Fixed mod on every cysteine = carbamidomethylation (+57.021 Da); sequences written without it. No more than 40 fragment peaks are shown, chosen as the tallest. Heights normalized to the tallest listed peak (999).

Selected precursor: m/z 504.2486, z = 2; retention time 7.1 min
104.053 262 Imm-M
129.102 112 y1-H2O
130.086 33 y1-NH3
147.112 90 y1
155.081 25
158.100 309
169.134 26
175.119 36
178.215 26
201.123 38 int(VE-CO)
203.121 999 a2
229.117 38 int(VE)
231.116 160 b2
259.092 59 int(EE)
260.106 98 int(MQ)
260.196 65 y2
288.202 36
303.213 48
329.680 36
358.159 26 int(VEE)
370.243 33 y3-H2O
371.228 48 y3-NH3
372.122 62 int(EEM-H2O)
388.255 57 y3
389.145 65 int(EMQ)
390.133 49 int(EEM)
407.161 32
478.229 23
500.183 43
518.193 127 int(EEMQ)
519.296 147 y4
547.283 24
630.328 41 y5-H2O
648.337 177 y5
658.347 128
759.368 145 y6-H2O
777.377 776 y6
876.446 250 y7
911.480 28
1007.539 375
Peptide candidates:
1) MVEEMQIK | 0.99
Theoretical neutral mass: 1006.4827 Da; Share of listed intensity explained: 77%; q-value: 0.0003; Order not shown by the fragments: none

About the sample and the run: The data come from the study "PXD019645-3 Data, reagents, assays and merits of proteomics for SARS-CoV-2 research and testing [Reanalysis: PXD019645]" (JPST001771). Sample details: material: cells. Peptides were produced with trypsin as the protease. Spectra were acquired on Orbitrap Fusion Lumos.